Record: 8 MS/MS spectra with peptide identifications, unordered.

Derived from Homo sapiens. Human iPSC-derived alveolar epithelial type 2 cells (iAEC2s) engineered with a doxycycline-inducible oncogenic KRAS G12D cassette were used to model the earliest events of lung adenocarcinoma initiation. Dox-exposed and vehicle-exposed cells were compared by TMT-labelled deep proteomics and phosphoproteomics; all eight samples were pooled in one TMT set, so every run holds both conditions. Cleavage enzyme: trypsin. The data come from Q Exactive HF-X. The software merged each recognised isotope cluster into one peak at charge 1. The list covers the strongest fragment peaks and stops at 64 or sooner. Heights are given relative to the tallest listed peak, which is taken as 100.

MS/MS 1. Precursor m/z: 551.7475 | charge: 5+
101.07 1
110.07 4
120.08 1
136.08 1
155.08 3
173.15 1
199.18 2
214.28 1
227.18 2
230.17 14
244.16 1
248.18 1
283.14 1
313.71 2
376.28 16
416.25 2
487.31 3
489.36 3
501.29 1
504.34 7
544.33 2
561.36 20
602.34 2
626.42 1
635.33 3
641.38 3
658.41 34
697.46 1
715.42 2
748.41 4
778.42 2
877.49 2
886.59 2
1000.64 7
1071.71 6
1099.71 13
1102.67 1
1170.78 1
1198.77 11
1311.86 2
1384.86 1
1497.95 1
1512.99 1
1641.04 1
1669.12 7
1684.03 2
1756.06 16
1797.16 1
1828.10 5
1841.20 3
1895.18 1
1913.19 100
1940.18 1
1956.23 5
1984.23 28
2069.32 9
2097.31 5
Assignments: 376.28 -> y1 | 504.34 -> y2 | 561.36 -> y3 | 658.41 -> y4 | 416.25 -> b1 | 886.59 -> b3 | 1000.64 -> b5 | 1099.71 -> b6 | 1198.77 -> b7 | 1311.86 -> b8 | 1669.12 -> b9 | 1913.19 -> b11 | 1984.23 -> b12 | 2097.31 -> b13 | 487.31 -> y2-NH3 | 244.16 -> y2-NH3(2+) | 544.33 -> y3-NH3 | 641.38 -> y4-NH3 | 1895.18 -> b11-H2O | 1071.71 -> a6 | 1170.78 -> a7 | 1956.23 -> a12 | 2069.32 -> a13 | 155.08 -> int(PG) | 283.14 -> int(PGQ) | 602.34 -> int(K(+229.16)ED) | 715.42 -> int(LK(+229.16)ED) | 101.07 -> Q immonium | 230.17 -> whole tag
Hits:
#1 (+229.16)-WLK(+229.16)GGVVLK(+229.16)EDALPGQK(+229.16), confident, 99%

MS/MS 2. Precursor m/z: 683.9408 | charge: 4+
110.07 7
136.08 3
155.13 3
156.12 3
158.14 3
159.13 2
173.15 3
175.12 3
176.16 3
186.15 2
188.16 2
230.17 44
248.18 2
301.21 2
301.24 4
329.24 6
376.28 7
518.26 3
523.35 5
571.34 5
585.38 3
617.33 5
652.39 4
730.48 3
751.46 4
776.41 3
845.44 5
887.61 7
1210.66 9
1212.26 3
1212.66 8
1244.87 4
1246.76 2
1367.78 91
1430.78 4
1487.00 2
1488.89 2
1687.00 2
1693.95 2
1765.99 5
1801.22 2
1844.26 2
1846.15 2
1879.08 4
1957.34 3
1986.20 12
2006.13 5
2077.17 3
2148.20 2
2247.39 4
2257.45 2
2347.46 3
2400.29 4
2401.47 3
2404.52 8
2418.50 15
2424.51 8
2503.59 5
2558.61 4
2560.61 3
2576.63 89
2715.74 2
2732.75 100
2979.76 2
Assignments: 376.28 -> y1 | 887.61 -> y4 | 1244.87 -> y5 | 1487.00 -> y7 | 1844.26 -> y8 | 1957.34 -> y9 | 2257.45 -> y12 | 2404.52 -> y13 | 329.24 -> b1 | 776.41 -> b5 | 1246.76 -> b7 | 1488.89 -> b9 | 1846.15 -> b10 | 301.24 -> a1 | 2732.75 -> precursor | 230.17 -> whole tag
Hits:
#1 (+229.16)-VFGNEIK(+229.16)LEK(+229.16)PK(+229.16)GK(+229.16), probable, 90%

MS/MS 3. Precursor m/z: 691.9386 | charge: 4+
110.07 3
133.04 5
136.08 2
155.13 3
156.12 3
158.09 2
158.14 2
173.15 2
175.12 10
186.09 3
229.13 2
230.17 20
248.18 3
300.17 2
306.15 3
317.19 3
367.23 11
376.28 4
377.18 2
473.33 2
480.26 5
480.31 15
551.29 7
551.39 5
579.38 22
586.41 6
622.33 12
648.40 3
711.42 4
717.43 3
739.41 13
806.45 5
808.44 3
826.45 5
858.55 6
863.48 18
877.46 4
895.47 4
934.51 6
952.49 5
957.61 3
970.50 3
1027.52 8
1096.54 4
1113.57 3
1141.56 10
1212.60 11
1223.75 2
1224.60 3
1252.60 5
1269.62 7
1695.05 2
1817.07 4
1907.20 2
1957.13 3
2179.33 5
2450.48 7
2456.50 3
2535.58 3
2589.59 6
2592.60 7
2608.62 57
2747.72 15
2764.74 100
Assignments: 376.28 -> y1 | 586.41 -> y3 | 1223.75 -> y9 | 1695.05 -> y11 | 1907.20 -> y13 | 858.55 -> b4 | 957.61 -> b5 | 2179.33 -> b14 | 2764.74 -> precursor | 110.07 -> H immonium | 230.17 -> whole tag
Hits:
#1 (+229.16)-K(+229.16)AAEVLNK(+229.16)HSLSGRPLK(+229.16), probable, 90%

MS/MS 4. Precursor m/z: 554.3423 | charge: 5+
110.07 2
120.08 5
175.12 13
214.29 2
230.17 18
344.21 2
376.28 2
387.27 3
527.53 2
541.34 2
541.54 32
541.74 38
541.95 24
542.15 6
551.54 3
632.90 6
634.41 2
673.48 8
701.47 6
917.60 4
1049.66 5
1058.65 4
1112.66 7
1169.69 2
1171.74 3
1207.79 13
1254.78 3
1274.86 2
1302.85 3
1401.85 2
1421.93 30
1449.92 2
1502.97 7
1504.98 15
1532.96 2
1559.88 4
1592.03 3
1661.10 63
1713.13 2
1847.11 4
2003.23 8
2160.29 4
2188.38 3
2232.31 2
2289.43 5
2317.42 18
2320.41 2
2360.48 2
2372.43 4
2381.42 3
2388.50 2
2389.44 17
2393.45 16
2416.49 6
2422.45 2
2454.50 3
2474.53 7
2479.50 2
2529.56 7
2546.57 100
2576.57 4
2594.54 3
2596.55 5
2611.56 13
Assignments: 175.12 -> y1 | 387.27 -> y3 | 1058.65 -> y7 | 1171.74 -> y8 | 344.21 -> b1 | 701.47 -> b2 | 1302.85 -> b5 | 1449.92 -> b6 | 2381.42 -> b12 | 1254.78 -> y9-CH4SO | 1401.85 -> y10-CH4SO | 2003.23 -> y13-CH4SO | 2360.48 -> y14-CH4SO | 1532.96 -> b7-CH4SO | 2188.38 -> b11-CH4SO | 2317.42 -> b12-CH4SO | 2416.49 -> b13-CH4SO | 2576.57 -> b14-NH3 | 673.48 -> a2 | 1274.86 -> a5 | 1421.93 -> a6 | 541.54 -> precursor-CH4SO(5+) | 120.08 -> F immonium | 230.17 -> whole tag | 541.74 -> precursor-CH4SO(5+)+i | 541.95 -> precursor-CH4SO(5+)+2i | 542.15 -> precursor-CH4SO(5+)+3i
Hits:
#1 (+229.16)-NK(+229.16)PFK(+229.16)FM(+15.99)LGK(+229.16)QEVIR, probable, 90%

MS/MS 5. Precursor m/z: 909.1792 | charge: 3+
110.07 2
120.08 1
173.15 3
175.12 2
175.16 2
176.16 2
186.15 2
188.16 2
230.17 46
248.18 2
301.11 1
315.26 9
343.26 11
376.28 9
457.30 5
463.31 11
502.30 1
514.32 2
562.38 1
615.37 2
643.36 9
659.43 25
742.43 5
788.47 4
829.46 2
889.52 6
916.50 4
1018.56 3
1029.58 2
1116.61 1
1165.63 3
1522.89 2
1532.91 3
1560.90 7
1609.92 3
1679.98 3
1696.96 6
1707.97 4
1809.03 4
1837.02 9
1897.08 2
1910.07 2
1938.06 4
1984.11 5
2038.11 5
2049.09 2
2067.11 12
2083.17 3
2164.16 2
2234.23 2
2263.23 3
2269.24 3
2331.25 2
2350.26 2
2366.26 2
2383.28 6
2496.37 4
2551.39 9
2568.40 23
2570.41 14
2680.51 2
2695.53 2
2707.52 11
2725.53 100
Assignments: 376.28 -> y1 | 463.31 -> y2 | 562.38 -> y3 | 659.43 -> y4 | 788.47 -> y5 | 889.52 -> y6 | 1018.56 -> y7 | 1165.63 -> y8 | 1522.89 -> y9 | 1609.92 -> y10 | 1696.96 -> y11 | 1897.08 -> y13 | 1984.11 -> y14 | 2083.17 -> y15 | 2269.24 -> y17 | 2383.28 -> y18 | 343.26 -> b1 | 457.30 -> b2 | 514.32 -> b3 | 643.36 -> b4 | 742.43 -> b5 | 829.46 -> b6 | 916.50 -> b7 | 1029.58 -> b8 | 1116.61 -> b9 | 1560.90 -> b11 | 1707.97 -> b12 | 1837.02 -> b13 | 1938.06 -> b14 | 2067.11 -> b15 | 2164.16 -> b16 | 2263.23 -> b17 | 2350.26 -> b18 | 2366.26 -> y18-NH3 | 2049.09 -> b15-H2O | 315.26 -> a1 | 615.37 -> a4 | 1532.91 -> a11 | 1679.98 -> a12 | 1809.03 -> a13 | 1910.07 -> a14 | 2725.53 -> precursor | 301.11 -> int(NGE) | 120.08 -> F immonium | 230.17 -> whole tag
Hits:
#1 (+229.16)-INGEVSSISSK(+229.16)FETEPVSK(+229.16), confident, 99%

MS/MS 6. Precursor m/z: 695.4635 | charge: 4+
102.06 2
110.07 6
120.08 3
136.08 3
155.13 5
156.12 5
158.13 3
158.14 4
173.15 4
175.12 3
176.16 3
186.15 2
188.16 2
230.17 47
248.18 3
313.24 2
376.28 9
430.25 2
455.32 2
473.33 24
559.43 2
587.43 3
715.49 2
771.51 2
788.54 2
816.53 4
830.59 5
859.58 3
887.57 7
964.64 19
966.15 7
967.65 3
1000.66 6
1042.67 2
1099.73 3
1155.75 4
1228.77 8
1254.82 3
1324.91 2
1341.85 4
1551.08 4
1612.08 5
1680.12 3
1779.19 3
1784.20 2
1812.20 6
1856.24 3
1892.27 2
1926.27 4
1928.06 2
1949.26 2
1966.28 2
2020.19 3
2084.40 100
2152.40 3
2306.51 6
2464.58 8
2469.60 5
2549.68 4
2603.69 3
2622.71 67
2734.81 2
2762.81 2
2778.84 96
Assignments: 376.28 -> y1 | 473.33 -> y2 | 830.59 -> y3 | 967.65 -> y4 | 1324.91 -> y5 | 1551.08 -> y7 | 1680.12 -> y8 | 1779.19 -> y9 | 1892.27 -> y10 | 587.43 -> b1 | 715.49 -> b2 | 816.53 -> b3 | 887.57 -> b4 | 1000.66 -> b5 | 1099.73 -> b6 | 1228.77 -> b7 | 1341.85 -> b8 | 1812.20 -> b10 | 1949.26 -> b11 | 2306.51 -> b12 | 455.32 -> y2-H2O | 559.43 -> a1 | 788.54 -> a3 | 859.58 -> a4 | 1784.20 -> a10 | 2778.84 -> precursor | 102.06 -> E immonium | 110.07 -> H immonium | 230.17 -> whole tag
Hits:
#1 (+229.16)-K(+229.16)QTALVELLK(+229.16)HK(+229.16)PK(+229.16), confident, 99%

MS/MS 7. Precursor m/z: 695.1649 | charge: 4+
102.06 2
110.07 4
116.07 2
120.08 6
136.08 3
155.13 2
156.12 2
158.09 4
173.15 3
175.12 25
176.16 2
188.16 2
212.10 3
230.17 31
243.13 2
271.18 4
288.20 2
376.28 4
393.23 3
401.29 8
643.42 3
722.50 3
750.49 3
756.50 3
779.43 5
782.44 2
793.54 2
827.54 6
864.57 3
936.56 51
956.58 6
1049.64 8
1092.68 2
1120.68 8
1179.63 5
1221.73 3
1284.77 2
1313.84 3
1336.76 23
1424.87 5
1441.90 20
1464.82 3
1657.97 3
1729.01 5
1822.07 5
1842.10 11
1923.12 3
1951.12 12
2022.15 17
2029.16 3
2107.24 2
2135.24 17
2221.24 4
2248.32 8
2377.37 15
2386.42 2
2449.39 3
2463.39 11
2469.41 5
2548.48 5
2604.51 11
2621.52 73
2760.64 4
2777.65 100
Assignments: 175.12 -> y1 | 288.20 -> y2 | 401.29 -> y3 | 643.42 -> y5 | 756.50 -> y6 | 827.54 -> y7 | 956.58 -> y8 | 1313.84 -> y9 | 1441.90 -> y10 | 1657.97 -> y12 | 1729.01 -> y13 | 1842.10 -> y14 | 393.23 -> b1 | 750.49 -> b2 | 936.56 -> b4 | 1049.64 -> b5 | 1120.68 -> b6 | 1221.73 -> b7 | 1336.76 -> b8 | 1464.82 -> b9 | 1822.07 -> b10 | 1951.12 -> b11 | 2022.15 -> b12 | 2135.24 -> b13 | 2248.32 -> b14 | 2377.37 -> b15 | 158.09 -> y1-NH3 | 271.18 -> y2-NH3 | 1424.87 -> y10-NH3 | 722.50 -> a2 | 793.54 -> a3 | 1092.68 -> a6 | 1923.12 -> a11 | 2107.24 -> a13 | 2777.65 -> precursor | 243.13 -> int(LE) | 102.06 -> E immonium | 136.08 -> Y immonium | 230.17 -> whole tag
Hits:
#1 (+229.16)-YK(+229.16)ADLATDQK(+229.16)EALLELLR, confident, 99%

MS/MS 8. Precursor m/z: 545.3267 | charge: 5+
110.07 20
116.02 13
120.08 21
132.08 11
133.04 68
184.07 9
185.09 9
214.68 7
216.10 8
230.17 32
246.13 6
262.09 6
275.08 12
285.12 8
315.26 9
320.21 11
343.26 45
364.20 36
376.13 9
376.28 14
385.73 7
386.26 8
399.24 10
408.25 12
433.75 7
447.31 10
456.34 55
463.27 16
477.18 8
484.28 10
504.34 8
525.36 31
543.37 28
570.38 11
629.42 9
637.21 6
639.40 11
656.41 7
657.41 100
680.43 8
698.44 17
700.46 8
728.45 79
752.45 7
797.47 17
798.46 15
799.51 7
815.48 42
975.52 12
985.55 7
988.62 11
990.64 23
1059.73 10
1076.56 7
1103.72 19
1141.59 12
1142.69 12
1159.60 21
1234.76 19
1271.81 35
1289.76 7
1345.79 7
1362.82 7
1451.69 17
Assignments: 376.28 -> y1 | 447.31 -> y2 | 504.34 -> y3 | 990.64 -> y5 | 1103.72 -> y6 | 1234.76 -> y7 | 1362.82 -> y8 | 364.20 -> b3 | 463.27 -> b4 | 988.62 -> b7 | 1142.69 -> b9 | 1289.76 -> b10 | 1345.79 -> y8-NH3 | 657.41 -> int(LK(+229.16)EG) | 680.43 -> int(PK(+229.16)APG) | 110.07 -> H immonium | 120.08 -> F immonium | 230.17 -> whole tag
Hits:
#1 (+42.01)-ALHVPK(+229.16)APGFAQMLK(+229.16)EGAK(+229.16), confident, 99%